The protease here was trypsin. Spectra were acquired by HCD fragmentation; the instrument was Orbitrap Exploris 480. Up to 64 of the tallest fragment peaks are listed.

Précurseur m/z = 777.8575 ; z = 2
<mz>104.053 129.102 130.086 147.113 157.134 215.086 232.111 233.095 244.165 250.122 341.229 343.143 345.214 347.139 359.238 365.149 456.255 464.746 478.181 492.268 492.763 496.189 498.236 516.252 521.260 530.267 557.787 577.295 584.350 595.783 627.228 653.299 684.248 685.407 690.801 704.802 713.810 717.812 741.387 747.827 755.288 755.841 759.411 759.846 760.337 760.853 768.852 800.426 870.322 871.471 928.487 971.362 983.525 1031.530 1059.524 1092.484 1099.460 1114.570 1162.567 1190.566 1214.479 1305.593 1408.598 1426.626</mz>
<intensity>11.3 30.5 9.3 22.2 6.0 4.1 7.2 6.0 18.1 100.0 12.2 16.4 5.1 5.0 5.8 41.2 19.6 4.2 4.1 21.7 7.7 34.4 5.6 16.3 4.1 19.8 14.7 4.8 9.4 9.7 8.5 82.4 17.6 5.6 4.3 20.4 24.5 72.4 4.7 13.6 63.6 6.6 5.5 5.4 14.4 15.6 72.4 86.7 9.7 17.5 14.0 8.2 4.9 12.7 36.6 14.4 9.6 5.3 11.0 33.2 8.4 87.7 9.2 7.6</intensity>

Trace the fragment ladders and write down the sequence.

The 2+ precursor at m/z 777.8575 corresponds to a neutral mass of 1553.700 Da.

y ladder as read from the C-terminus, with water plus a proton (19.018) as the base:
y1 147.113: +128.095 = K
y2 250.122: +103.009 = C
y3 365.149: +115.027 = D
y4 496.189: +131.040 = M
y5 627.228: +131.039 = M
y6 684.248: +57.020 = G
y7 755.288: +71.040 = A
y8 870.322: +115.034 = D
y9 971.362: +101.040 = T
y10 1099.460: +128.098 = K
y11 1214.479: +115.019 = D
Gap from the last y ion to MH+: 340.23 = a gap, left open

Reading the b ions from the N-terminus, with a proton (1.007) as the start:
b? 341.229: +340.222 = a gap, left open
b? 456.255: +115.026 = D
b? 584.350: +128.095 = K
b? 800.426: +216.076 = a gap consistent with C + L/I, or D + T, or E + S
b? 871.471: +71.045 = A
b? 928.487: +57.016 = G
b? 1059.524: +131.037 = M
b? 1190.566: +131.042 = M
b? 1305.593: +115.027 = D
b? 1408.598: +103.005 = C
Last b ion to whole peptide (MH+, less water): 128.10 = K

What the steps support is <340.222>DKTDAGMMDCK; they leave the rest open.

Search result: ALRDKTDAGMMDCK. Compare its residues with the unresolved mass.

ALR accounts for the 340.222 gap (calc. 340.222).
The peptide's calculated mass is 1553.700 Da.

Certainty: 99%
Ions assigned:
104.053: immonium M
129.102: y1-H2O
130.086: y1-NH3
147.113: y1
157.134: a2
232.111: y2-H2O
233.095: y2-NH3
250.122: y2
341.229: b3
347.139: y3-H2O
365.149: y3
456.255: b4
464.746: b9++
478.181: y4-H2O
496.189: y4
521.260: b10-H2O++
530.267: b10++
584.350: b5
595.783: b11++
627.228: y5
653.299: b12++
684.248: y6
704.802: b13++
755.288: y7
768.852: prec-H2O++
800.426: b7
870.322: y8
871.471: b8
928.487: b9
971.362: y9
1031.530: a10
1059.524: b10
1099.460: y10
1162.567: a11
1190.566: b11
1214.479: y11
1305.593: b12
1408.598: b13